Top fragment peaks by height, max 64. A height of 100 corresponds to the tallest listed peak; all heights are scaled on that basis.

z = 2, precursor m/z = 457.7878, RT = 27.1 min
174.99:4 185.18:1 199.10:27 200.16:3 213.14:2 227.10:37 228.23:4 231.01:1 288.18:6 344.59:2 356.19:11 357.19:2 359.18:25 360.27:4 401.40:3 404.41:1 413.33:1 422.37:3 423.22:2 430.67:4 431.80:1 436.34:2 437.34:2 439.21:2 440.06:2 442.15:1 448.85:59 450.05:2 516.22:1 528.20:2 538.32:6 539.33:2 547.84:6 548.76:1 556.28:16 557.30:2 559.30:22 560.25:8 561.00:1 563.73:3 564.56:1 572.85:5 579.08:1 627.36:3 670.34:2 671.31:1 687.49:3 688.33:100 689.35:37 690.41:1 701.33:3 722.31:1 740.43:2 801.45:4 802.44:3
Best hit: ILETVALR
How sure: 0.99
Mods: none
Molecular formula: C41H75N11O12
Error: +1.5 ppm
Share of listed intensity explained: 86%
Bond coverage: 6 of 7
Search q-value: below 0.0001
Observed mass: 913.561 Da
Order not shown by the fragments: T4-V5
Interpreted peaks: 174.99 y1, 288.18 y2, 359.18 y3, 559.30 y5, 688.33 y6, 801.45 y7, 401.40 y7²⁺, 227.10 b2, 356.19 b3, 556.28 b5, 627.36 b6, 740.43 b7, 670.34 y6-H2O, 439.21 b4-H2O, 538.32 b5-H2O, 199.10 a2, 448.85 parent-H2O²⁺, 357.19 b3 13C, 360.27 y3 13C, 539.33 b5-H2O 13C, 557.30 b5 13C, 560.25 y5 13C, 689.35 y6 13C, 802.44 y7 13C

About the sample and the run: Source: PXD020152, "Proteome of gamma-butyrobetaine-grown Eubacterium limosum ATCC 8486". The sample was prepared from Eubacterium limosum. Recorded for this sample: strain: ATCC 8486; genome: CP019962.1; material: cells; treatment: gamma-butyrobetaine as growth substrate; dose: 50 mM; medium: defined anaerobic low salt medium. enzyme=trypsin. Measurements were performed with Orbitrap Fusion as the instrument. The fragment scans are low resolution (about ±0.5 m/z).